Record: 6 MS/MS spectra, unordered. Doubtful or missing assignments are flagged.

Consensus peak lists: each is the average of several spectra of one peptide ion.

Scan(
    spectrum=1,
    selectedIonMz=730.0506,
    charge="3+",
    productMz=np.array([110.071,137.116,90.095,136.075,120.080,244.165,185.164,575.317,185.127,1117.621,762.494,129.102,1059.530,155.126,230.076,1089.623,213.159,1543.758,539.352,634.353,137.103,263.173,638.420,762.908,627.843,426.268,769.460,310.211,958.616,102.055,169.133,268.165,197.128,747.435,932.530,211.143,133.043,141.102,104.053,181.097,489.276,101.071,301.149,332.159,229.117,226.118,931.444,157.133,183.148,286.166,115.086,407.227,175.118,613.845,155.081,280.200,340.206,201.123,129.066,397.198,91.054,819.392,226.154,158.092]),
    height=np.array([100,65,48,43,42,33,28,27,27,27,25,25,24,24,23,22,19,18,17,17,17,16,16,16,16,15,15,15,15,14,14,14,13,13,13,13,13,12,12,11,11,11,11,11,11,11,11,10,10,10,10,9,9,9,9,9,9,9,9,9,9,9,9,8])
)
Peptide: AAPTPAK[Label:13C(6)15N(2)]PMGPNDYMVIGLAR[Label:13C(6)15N(4)], 90%
Assignments: imm(Y) at 136.08, y1 at 185.13, y14 at 1543.76, y5 at 539.35, y6 at 638.42, y4 at 426.27, y7 at 769.46, y8 at 932.53, imm(M) at 104.05, a2 at 115.09

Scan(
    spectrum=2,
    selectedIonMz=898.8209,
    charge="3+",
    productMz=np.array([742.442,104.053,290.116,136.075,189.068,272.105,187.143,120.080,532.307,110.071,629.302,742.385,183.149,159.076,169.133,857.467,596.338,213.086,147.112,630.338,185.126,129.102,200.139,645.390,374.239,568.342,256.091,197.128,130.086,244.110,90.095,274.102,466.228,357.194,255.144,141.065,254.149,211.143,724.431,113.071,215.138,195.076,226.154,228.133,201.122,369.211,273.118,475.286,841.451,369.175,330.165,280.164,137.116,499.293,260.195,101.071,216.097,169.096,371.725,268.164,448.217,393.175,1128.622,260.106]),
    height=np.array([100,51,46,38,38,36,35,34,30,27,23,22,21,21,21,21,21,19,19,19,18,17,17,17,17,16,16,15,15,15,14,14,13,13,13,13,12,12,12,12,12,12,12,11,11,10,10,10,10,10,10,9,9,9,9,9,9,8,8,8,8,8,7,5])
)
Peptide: PAVVESVAR[Label:13C(6)15N(4)]GTSVRM[Oxidation]GTLDPLGTNIK, 90%
Assignments: y7 at 742.44, imm(M) at 104.05, y5 at 532.31, y8 at 857.47, internal-PLGTNI at 596.34, y1 at 147.11, y1-H2O at 129.10, y6 at 645.39, y3 at 374.24, y1-NH3 at 130.09, y7-H2O at 724.43, internal-PLGT at 369.21, internal-GTN at 273.12, y4 at 475.29, internal-TLD at 330.17, y2 at 260.20, b2 at 169.10, y7++ at 371.73, b3 at 268.16, y11 at 1128.62

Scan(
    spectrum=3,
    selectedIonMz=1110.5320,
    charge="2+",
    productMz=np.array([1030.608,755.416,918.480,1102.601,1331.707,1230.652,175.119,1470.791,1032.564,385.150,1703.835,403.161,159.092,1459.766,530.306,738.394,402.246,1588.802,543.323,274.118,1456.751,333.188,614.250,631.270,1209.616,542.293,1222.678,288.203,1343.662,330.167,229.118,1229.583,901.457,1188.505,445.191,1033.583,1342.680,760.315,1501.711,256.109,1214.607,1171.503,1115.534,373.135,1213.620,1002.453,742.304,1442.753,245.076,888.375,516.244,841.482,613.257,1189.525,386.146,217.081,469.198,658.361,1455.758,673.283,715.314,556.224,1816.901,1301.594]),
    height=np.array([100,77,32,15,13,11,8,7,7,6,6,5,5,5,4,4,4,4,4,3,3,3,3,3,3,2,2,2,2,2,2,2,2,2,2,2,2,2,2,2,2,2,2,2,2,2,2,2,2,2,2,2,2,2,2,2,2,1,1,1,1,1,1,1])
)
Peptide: WSELDEQ[Deamidated]TQALYPQQNLR, 98%
Assignments: y6 at 755.42, y7 at 918.48, y9 at 1102.60, y11 at 1331.71, y10 at 1230.65, y1 at 175.12, b3-H2O at 385.15, b3 at 403.16, imm(W) at 159.09, y4 at 530.31, y6-NH3 at 738.39, y3 at 402.25, b2 at 274.12, b5 at 631.27, y2 at 288.20, internal-SEL at 330.17, internal-LD at 229.12, y7-NH3 at 901.46, internal-SELD at 445.19, b6 at 760.32, b2-H2O at 256.11, b6-H2O at 742.30, internal-DE at 245.08, b4 at 516.24, b5-H2O at 613.26, internal-SE at 217.08, y5 at 658.36

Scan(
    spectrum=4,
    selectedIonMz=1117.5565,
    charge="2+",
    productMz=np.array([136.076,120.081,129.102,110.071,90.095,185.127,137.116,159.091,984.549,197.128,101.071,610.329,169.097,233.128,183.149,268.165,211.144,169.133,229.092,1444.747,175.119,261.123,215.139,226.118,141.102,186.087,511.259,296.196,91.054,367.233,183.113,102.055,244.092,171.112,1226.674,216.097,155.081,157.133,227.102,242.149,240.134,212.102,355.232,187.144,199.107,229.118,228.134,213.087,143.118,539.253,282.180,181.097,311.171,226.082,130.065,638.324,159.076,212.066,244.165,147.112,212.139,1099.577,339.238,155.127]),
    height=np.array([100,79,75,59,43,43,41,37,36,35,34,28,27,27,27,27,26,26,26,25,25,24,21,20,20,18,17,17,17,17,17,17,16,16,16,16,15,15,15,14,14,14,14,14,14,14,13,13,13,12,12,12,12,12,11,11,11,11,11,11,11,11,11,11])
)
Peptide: NNAGMVVTLM[Carbamidomethyl]DWGATLLSAR[Carbamidomethyl], 40%; alternatively NNAGM[Carbamidomethyl]VVTLMDWGATLLSAR[Carbamidomethyl], 20%
Same sequence; the site is what is uncertain.
Assignments, assuming the first: imm(W) at 159.09, b2 at 229.09, b2-NH3 at 212.07

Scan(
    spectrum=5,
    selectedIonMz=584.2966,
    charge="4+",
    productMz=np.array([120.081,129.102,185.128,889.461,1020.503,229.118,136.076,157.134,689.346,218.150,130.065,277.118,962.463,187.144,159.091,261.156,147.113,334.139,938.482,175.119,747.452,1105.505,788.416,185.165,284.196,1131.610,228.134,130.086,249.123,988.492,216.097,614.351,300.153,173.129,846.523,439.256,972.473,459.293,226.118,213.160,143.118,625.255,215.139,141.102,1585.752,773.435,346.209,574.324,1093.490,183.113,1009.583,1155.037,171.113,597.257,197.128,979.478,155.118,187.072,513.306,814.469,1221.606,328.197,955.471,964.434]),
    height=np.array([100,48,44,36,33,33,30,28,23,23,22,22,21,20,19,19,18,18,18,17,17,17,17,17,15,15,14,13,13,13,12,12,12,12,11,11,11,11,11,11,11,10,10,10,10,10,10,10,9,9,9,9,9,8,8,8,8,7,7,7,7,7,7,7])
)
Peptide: LASQLSGW[Oxidation]ELNVMTVDDLQAK, 55%; alternatively LASQLSGWELNVM[Oxidation]TVDDLQAK, 40%
Same sequence; the site is what is uncertain.
Assignments, assuming the first: y1-H2O at 129.10, b2 at 185.13, y8 at 889.46, y9 at 1020.50, a2 at 157.13, y6 at 689.35, y2 at 218.15, imm(W) at 159.09, y1 at 147.11, y7 at 788.42, y1-NH3 at 130.09, y4 at 459.29, y3 at 346.21, y5 at 574.32, b5 at 513.31, y3-H2O at 328.20

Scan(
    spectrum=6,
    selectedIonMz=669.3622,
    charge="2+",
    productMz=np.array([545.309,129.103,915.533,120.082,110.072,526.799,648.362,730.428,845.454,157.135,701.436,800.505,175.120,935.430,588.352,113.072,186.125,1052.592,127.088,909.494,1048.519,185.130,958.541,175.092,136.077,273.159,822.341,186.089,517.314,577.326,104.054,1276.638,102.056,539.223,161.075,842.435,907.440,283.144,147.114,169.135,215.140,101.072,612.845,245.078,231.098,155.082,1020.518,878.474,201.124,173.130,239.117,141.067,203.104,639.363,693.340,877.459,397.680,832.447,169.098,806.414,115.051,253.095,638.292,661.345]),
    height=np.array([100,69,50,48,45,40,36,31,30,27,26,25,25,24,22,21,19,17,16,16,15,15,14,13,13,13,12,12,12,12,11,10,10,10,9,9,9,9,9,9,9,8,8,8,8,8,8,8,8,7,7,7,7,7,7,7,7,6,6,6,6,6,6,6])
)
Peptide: [Acetyl]-AATHDVLAGLTAR, 99%
Assignments: y9 at 915.53, imm(H) at 110.07, y10++ at 526.80, y7 at 701.44, y8 at 800.51, y1 at 175.12, y6 at 588.35, y10 at 1052.59, y5 at 517.31, y11++ at 577.33, y12++ at 612.85

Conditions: The sample is from Escherichia coli. Fragment ions were generated by HCD.